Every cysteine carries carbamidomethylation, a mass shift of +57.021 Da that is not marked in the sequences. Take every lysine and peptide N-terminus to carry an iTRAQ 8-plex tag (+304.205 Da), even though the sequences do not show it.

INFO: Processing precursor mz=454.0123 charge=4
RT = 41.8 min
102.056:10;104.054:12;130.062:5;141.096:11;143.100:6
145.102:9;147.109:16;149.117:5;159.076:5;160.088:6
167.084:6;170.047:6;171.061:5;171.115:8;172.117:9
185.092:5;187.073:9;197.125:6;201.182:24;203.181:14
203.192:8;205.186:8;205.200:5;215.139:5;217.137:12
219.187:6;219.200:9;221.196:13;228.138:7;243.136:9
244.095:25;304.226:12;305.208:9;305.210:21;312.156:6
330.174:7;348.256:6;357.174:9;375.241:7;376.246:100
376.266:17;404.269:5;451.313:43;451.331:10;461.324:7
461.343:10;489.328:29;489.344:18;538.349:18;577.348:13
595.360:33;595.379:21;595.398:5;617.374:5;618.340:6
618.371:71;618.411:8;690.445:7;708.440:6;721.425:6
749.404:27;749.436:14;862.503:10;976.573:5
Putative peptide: AIEMLGGELGSK 99%
Monoisotopic mass: 1812.0276 Da; Precursor error: -4.2 ppm; Backbone bonds with an ion: 9 of 11; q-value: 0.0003; Taxon: Mus musculus; Measured neutral mass: 1812.020 Da; Order taken from the database: G6-E8
Peaks accounted for:
| m/z | ion |
|---|---|
| 104.05 | M immonium |
| 305.21 | whole tag |
| 348.26 | a1 |
| 357.17 | int. LGGE |
| 376.25 | b1 |
| 451.31 | y1 |
| 461.34 | a2 |
| 489.33 | b2 |
| 538.35 | y2 |
| 577.35 | y3-H2O |
| 595.38 | y3 |
| 618.37 | b3 |
| 690.45 | y4-H2O |
| 708.44 | y4 |
| 749.40 | b4 |
| 862.50 | b5 |

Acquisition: The material is from Mus musculus. Sample conditions: material: cultured fibroblast cells; time: 24 h treatment; medium: DMEM with 10% fetal bovine serum; mixed in run: normal NIH-3T3 and Ras-transformed NIH-3T3 cells treated with vehicle (DMSO), geldanamycin, PU-H71 or pochoxime A. For digestion, trypsin was used. The mass spectrometer used for acquisition was TripleTOF 5600.